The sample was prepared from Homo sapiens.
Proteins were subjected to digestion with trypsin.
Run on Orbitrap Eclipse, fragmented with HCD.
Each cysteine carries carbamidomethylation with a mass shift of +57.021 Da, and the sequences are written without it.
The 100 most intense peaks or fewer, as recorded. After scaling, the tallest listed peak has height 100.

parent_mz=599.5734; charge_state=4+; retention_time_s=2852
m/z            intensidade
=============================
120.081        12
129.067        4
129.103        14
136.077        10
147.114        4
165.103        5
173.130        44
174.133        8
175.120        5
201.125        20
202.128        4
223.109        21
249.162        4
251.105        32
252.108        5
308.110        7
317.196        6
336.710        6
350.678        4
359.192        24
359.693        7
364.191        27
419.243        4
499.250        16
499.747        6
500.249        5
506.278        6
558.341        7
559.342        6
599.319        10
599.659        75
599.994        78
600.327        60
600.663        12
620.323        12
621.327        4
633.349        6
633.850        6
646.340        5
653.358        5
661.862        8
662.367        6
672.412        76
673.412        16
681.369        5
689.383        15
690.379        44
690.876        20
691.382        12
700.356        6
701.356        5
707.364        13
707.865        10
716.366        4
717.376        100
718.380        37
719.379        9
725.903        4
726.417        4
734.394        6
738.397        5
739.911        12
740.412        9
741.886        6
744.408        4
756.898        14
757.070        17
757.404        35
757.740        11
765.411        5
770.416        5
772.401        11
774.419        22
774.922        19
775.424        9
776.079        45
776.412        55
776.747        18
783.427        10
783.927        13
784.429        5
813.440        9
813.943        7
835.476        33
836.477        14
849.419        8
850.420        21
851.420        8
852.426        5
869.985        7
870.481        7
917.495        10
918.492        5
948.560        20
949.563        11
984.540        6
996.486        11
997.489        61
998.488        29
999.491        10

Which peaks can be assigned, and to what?
717.376  y6
690.379  b13++
718.380  y6 isotope
359.192  y6++
774.419  b15-H2O++
690.876  b13++ isotope
774.922  b15-H2O++ isotope
783.927  b15++ isotope
691.382  b13++ 2nd isotope
620.323  y5
120.081  F immonium
739.911  b14++
917.495  y8
783.427  b15++
813.440  y7-NH3
740.412  b14++ isotope
775.424  b15-H2O++ 2nd isotope
719.379  y6 2nd isotope
661.862  b12++
359.693  y6++ isotope
633.850  b11++ isotope
633.349  b11++
506.278  y4
700.356  y6-NH3
662.367  b12++ isotope
653.358  b12-NH3++
175.120  y1
918.492  y8 isotope
784.429  b15++ 2nd isotope
681.369  b13-H2O++
701.356  y6-NH3 isotope
621.327  y5 isotope
419.243  y3
350.678  y6-NH3++

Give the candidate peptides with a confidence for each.
KPVKHTAMVSWGGVSIPNSPFR
ID confidence: very strong, 99%
Apparently also in the isolation window: TVFCMQLAAR, charge 2, m/z 598.80; its peaks: b2 201.125, y3 317.196, y5 558.341, y6 689.383, y7 849.419, y8 996.486